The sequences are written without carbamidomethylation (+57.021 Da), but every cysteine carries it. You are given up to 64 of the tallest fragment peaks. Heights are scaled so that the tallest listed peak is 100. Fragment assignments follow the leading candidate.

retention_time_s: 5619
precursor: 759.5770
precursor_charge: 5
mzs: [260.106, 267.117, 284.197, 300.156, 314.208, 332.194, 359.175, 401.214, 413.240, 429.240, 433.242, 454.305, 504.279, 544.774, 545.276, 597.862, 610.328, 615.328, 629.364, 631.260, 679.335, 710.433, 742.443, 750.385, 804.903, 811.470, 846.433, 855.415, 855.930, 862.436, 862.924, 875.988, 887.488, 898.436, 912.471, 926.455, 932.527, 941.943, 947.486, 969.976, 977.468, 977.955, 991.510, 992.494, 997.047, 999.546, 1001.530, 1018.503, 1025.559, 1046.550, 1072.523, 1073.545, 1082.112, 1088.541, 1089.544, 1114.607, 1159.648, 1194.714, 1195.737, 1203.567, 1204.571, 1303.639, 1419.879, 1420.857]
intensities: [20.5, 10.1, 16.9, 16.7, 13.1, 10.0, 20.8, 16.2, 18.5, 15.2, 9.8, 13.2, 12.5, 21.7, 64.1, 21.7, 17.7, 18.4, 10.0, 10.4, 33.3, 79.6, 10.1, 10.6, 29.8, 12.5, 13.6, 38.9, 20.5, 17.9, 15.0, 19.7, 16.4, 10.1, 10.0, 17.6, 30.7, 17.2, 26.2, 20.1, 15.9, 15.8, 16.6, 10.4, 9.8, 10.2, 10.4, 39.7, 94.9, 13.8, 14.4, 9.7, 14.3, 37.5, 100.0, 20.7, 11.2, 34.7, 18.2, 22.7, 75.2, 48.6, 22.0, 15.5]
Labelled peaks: 1072.523 -> y9, 804.903 -> y15^2, 855.415 -> y16^2, 947.486 -> y18^2, 454.305 -> y4-17, 846.433 -> y16-18^2, 898.436 -> b17-18^2, 941.943 -> b18-18^2, 977.468 -> b19-18^2, 977.955 -> b19-17^2
Plausible peptides:
1. ASAMSSQLHSLTHFSDISALTGGTAHLDEDQNPVKK (60%)

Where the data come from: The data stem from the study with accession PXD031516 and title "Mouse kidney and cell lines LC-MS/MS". The origin of the sample is Mus musculus. Protease for the digest: trypsin. Ions fragmented via HCD.